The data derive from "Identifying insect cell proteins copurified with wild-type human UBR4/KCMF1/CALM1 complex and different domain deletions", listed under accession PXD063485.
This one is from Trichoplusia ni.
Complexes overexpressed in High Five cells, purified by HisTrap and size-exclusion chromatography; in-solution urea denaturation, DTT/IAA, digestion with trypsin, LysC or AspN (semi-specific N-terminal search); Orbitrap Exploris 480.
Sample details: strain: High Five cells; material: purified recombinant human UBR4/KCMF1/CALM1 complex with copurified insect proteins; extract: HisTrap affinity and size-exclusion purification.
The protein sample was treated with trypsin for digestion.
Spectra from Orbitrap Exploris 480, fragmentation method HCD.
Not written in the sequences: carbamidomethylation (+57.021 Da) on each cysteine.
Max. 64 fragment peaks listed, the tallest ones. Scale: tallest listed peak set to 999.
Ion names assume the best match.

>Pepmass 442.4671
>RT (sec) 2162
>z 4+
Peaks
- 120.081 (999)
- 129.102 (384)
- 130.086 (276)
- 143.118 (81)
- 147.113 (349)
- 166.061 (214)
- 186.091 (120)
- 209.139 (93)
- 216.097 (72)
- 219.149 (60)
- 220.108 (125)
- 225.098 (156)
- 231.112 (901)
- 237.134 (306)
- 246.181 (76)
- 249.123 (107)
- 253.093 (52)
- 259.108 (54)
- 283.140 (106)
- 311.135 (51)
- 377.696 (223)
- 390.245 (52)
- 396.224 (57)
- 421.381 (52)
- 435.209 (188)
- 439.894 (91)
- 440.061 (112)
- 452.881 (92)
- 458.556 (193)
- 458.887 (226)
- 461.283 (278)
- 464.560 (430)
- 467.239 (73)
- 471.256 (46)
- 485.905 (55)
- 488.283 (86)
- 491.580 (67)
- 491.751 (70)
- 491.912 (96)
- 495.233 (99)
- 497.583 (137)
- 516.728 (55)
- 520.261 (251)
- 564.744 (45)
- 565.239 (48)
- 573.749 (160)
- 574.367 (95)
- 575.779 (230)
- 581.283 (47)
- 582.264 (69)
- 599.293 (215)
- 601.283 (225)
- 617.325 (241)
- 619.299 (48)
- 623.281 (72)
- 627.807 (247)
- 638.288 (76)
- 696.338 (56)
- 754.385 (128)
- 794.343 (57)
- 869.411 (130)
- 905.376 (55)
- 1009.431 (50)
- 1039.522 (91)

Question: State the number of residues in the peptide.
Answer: The peptide has 15 residues.

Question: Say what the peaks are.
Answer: y1 +K = 147.113 | y2 +V = 246.181 | y4 +QN = 488.283 | y5 +E = 617.325 | y6 +H = 754.385 | y6²⁺ = 377.696 | y7 +D = 869.411 | y7²⁺ = 435.209 | y8²⁺ +L = 491.751 | y9 +G = 1039.522 | y9²⁺ = 520.261 | y11²⁺ +SQ = 627.807 | y12²⁺ +H = 696.338 | y12³⁺ = 464.560 | y13³⁺ +V = 497.583 | y1-H2O = 129.102 | y1-NH3 = 130.086 | y4-NH3 = 471.256 | y11-NH3²⁺ = 619.299 | b2-H2O = 259.108 | b4-H2O = 495.233 | b5-H2O = 582.264 | a2 = 249.123 | internal VH-CO = 209.139 | internal SQ = 216.097 | internal HS = 225.098 | internal VH = 237.134 | internal DH = 253.093 | immonium F = 120.081

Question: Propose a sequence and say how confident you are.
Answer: EFVHSQGLDHEQNVK
Match confidence: 0.99

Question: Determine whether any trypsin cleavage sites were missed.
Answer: No missed cleavages.

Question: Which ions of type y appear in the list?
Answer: y1, y2, y4, y5, y6, y7, y8, y9, y11, y12 and y13.

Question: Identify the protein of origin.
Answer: Eukaryotic translation initiation factor 3 subunit M (LOC113508254, A0A7E5X1G5), residues 262 to 276.

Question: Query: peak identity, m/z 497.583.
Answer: m/z 497.583, ion y13³⁺, the last 13 residues (VHSQGLDHEQNVK), charge 3+.